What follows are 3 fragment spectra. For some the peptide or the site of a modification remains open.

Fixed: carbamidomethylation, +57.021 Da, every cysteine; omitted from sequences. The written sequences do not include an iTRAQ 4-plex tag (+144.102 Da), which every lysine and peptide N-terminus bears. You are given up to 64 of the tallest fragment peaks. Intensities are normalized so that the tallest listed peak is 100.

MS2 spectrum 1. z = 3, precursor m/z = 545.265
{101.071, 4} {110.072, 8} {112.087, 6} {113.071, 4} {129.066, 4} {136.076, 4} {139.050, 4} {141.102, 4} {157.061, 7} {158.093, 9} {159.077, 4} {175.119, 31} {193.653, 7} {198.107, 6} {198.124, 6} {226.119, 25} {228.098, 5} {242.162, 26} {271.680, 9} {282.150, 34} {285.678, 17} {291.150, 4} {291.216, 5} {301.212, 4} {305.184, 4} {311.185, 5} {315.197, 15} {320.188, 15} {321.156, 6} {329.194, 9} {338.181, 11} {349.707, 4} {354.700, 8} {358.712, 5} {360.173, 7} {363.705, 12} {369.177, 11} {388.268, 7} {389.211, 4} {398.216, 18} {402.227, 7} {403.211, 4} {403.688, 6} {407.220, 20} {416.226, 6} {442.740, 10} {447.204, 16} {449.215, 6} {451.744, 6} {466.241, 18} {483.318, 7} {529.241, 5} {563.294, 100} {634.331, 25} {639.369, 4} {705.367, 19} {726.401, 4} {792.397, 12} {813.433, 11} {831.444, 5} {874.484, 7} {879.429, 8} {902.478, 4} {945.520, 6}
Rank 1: RLS[+79.9663]SSSSAAPQYR
Conf.: 0.98
Order not shown by the fragments: L2-S3
Annotated peaks: 175.12 [y1 +R]; 338.18 [y2 +Y]; 466.24 [y3 +Q]; 563.29 [y4 +P]; 282.15 [y4++]; 634.33 [y5 +A]; 705.37 [y6 +A]; 792.40 [y7 +S]; 879.43 [y8 +S]; 301.21 [b1 +R]; 291.15 [b3++ +LS[+79.9663]]; 158.09 [y1-NH3]; 321.16 [y2-NH3]; 449.22 [y3-NH3]; 483.32 [b3-H3PO4]; 242.16 [b3-H3PO4++]; 285.68 [b4-H3PO4++]; 329.19 [b5-H3PO4++]; 369.18 [b5-H2O++]; 831.44 [b7-H3PO4]; 416.23 [b7-H3PO4++]; 902.48 [b8-H3PO4]; 451.74 [b8-H3PO4++]; 159.08 [SA internal]; 198.12 [PQ-CO internal]; 226.12 [PQ internal]; 101.07 [immonium Q]; 112.09 [immonium R-NH3]; 136.08 [immonium Y]

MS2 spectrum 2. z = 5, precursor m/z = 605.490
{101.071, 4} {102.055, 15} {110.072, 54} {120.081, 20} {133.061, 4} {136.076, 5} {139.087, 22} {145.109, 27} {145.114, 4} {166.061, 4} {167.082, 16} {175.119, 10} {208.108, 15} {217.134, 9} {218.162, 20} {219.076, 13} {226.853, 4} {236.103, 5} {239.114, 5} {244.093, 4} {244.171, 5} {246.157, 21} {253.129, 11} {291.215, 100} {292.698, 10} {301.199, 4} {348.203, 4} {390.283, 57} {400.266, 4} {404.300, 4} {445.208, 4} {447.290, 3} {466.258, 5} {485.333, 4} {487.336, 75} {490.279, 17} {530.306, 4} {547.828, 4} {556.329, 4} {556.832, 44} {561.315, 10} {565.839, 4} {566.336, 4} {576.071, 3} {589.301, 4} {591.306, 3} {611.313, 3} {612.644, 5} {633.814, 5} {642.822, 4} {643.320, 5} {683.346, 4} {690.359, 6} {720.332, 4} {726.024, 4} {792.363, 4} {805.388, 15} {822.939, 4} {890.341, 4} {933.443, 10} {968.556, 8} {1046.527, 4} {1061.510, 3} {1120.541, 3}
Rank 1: TPFAEDQLHT[+79.9663]VPERS[+79.9663]PENSPPVK
Conf.: 0.40
Also possible: TPFAEDQLHTVPERS[+79.9663]PENS[+79.9663]PPVK - 0.30; TPFAEDQLHT[+79.9663]VPERSPENS[+79.9663]PPVK - 0.30
The peaks do not settle the modification site.
Annotated peaks (best match): 291.22 [y1 +K]; 390.28 [y2 +V]; 487.34 [y3 +P]; 244.17 [y3++]; 292.70 [y4++ +P]; 246.16 [b1 +T]; 490.28 [b3 +PF]; 561.32 [b4 +A]; 690.36 [b5 +E]; 805.39 [b6 +D]; 933.44 [b7 +Q]; 1046.53 [b8 +L]; 633.81 [b10-H3PO4++]; 683.35 [b11-H3PO4++]; 218.16 [a1]; 244.09 [DQ internal]; 445.21 [PFAE internal]; 101.07 [immonium Q]; 102.06 [immonium E]; 110.07 [immonium H]; 120.08 [immonium F]; 145.11 [tag ion]

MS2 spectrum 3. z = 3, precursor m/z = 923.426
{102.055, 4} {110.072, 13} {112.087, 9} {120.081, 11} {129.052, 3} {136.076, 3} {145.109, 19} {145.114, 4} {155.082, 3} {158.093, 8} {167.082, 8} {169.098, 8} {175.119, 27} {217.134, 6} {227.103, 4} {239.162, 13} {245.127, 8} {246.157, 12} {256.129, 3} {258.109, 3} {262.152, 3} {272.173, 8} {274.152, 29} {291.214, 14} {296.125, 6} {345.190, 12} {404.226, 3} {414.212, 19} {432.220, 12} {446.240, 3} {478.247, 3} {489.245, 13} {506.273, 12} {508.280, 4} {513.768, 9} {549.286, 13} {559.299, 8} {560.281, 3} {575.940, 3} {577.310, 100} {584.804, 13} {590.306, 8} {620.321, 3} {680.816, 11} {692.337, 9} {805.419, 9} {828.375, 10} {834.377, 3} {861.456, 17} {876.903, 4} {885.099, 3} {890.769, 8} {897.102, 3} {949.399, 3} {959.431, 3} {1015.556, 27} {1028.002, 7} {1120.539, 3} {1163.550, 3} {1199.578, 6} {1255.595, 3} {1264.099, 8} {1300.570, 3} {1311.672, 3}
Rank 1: EASWSEDRPGTPES[+79.9663]PLLDAPFSR
Conf.: 0.98
Order not shown by the fragments: W4-E6, R8-T11, P12-S14, P15-L16, P20-F21
Annotated peaks: 175.12 [y1 +R]; 262.15 [y2 +S]; 506.27 [y4 +PF]; 577.31 [y5 +A]; 692.34 [y6 +D]; 805.42 [y7 +L]; 1015.56 [y9 +PL]; 508.28 [y9++]; 274.15 [b1 +E]; 345.19 [b2 +A]; 432.22 [b3 +S]; 834.38 [b6 +WSE]; 949.40 [b7 +D]; 680.82 [b11++]; 158.09 [y1-NH3]; 245.13 [y2-NH3]; 489.25 [y4-NH3]; 559.30 [y5-H2O]; 560.28 [y5-NH3]; 861.46 [y16-H3PO4++]; 1163.55 [y21-H3PO4++]; 414.21 [b3-H2O]; 828.38 [b14-H3PO4++]; 876.90 [b15-H3PO4++]; 246.16 [a1]; 404.23 [a3]; 890.77 [precursor-H3PO4+++]; 155.08 [PG internal]; 169.10 [AP internal]; 227.10 [PE internal]; 256.13 [PGT internal]; 102.06 [immonium E]; 112.09 [immonium R-NH3]; 120.08 [immonium F]; 145.11 [tag ion]

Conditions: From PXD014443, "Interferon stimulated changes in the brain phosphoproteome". The sample was taken from Mus musculus. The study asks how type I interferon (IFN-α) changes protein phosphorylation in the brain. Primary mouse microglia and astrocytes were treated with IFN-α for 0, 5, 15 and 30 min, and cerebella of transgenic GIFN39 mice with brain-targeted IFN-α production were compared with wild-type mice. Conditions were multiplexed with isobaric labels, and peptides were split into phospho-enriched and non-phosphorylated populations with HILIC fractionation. Sample conditions: material: primary astrocytes; extract: singly phosphorylated peptides; fraction: 2. The proteins were cleaved with trypsin. Spectra from Q Exactive.